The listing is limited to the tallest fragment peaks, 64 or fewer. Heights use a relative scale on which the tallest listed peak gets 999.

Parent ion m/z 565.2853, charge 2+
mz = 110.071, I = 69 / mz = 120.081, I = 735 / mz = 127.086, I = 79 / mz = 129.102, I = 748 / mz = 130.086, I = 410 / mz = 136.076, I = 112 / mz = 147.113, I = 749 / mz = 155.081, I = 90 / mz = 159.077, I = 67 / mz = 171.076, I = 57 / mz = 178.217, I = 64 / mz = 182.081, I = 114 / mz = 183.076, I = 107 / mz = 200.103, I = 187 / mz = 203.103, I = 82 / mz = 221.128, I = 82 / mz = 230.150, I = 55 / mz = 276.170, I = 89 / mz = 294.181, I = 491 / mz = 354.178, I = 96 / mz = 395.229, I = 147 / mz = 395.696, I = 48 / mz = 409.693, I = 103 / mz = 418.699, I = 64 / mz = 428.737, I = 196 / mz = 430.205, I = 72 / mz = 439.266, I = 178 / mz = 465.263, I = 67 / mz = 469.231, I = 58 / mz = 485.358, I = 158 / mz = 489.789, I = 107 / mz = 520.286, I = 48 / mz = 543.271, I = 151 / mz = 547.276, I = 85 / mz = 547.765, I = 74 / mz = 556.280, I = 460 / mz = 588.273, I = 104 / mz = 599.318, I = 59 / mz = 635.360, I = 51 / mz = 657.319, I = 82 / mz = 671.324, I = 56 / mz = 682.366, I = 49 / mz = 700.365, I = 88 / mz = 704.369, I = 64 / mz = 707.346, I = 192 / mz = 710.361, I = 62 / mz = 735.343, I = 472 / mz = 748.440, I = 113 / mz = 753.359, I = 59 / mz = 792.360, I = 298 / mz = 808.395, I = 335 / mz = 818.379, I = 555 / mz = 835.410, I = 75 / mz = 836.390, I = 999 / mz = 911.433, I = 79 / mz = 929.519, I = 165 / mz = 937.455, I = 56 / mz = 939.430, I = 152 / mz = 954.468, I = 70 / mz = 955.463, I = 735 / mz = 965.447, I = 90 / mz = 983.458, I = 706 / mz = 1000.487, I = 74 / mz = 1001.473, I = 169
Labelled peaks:
F immonium: 120.081
y1-H2O+: 129.102
y1-NH3+: 130.086
y1+: 147.113
b2+: 159.077
y2-H2O+: 276.170
y2+: 294.181
y3+: 395.229
b8-H2O++: 409.693
b8++: 418.699
y7++: 428.737
b4+: 430.205
precursor-H2O++: 556.280
b6+: 588.273
y5+: 599.318
y6+: 700.365
a7+: 707.346
b7+: 735.343
a8+: 808.395
b8-H2O+: 818.379
b8+: 836.390
y8-NH3+: 954.468
a9+: 955.463
b9-H2O+: 965.447
b9+: 983.458
Possible sequences:
1. GTDRTGFTFK [99%]
Formula: C50H76N14O16 | Matched intensity: 70% | Bond coverage: 8 of 9 | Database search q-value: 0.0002

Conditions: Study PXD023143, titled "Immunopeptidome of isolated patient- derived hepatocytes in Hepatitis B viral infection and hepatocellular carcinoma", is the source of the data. The origin of the sample is Homo sapiens. Digestion protocol: none (no protease). Mass spectrometer: Orbitrap Fusion Lumos. Fragmentation method: HCD.